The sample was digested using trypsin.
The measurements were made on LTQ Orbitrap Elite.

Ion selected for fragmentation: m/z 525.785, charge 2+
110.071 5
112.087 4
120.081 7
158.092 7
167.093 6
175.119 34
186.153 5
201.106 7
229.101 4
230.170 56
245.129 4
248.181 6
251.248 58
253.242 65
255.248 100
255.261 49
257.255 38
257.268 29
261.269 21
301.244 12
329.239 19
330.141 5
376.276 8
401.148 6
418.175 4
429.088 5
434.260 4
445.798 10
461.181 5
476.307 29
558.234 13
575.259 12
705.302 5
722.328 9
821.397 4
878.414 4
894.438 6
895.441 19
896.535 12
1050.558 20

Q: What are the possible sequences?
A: [TMT6plex]-VFPMGDR [highly likely]

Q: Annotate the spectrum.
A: 175.119 [y1]; 575.259 [y5]; 722.328 [y6]; 329.239 [b1]; 476.307 [b2]; 158.092 [y1-NH3]; 330.141 [y3-NH3]; 461.181 [y4-NH3]; 558.234 [y5-NH3]; 705.302 [y6-NH3]; 301.244 [a1]; 1050.558 [prec]; 401.148 [PMGD internal]; 112.087 [Imm-R-NH3]; 120.081 [Imm-F]; 230.170 [cleaved tag]

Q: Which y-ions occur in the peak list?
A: y1, y5 and y6.

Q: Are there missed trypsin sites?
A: There are none.